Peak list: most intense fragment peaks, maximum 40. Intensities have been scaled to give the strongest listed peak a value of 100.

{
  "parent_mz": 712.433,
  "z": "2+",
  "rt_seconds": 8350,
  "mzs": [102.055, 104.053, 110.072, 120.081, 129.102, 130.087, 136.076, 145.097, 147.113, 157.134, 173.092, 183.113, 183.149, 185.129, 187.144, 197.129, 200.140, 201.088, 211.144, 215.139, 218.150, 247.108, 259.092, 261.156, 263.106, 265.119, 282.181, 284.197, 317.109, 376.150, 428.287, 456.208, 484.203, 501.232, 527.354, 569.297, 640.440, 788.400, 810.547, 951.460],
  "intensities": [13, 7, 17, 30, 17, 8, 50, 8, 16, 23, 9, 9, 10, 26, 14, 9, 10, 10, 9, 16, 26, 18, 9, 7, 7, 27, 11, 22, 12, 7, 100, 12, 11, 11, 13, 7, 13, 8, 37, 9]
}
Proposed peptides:
1) LASDNIGIIVPIAK (0.99)
Formula: C65H114N16O19 | Monoisotopic mass: 1422.8446 Da | Intensity explained: 57% | Bond coverage: 8 of 13 | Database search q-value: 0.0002 | Protein match: Endocytosis protein RME-8 (rme-8, G5ED36) | Position in protein: 200-213 | Organism: Caenorhabditis elegans | Residues whose order the peaks leave open: L1-A2, S3-N5, G7-I8, P11-I12
Matched peaks: {"y(4)": 428.287, "y(8)": 810.547, "y(2)": 218.150, "b(2)": 185.129, "a(2)": 157.134, "internal IGI": 284.197, "y(1)-H2O": 129.102, "y(1)": 147.113, "y(5)": 527.354, "y(6)": 640.440, "internal SDN": 317.109, "internal PIA": 282.181, "b(5)": 501.232, "b(5)-NH3": 484.203, "internal PI-CO": 183.149, "y(2)-H2O": 200.140, "internal PI": 211.144, "internal VP": 197.129, "y(1)-NH3": 130.087}

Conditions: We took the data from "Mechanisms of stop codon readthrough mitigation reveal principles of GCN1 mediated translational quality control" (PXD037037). Species in the dataset: Caenorhabditis elegans and Homo sapiens. Protein cleavage by trypsin. Tandem mass spectra were obtained on Q Exactive HF by means of HCD fragmentation.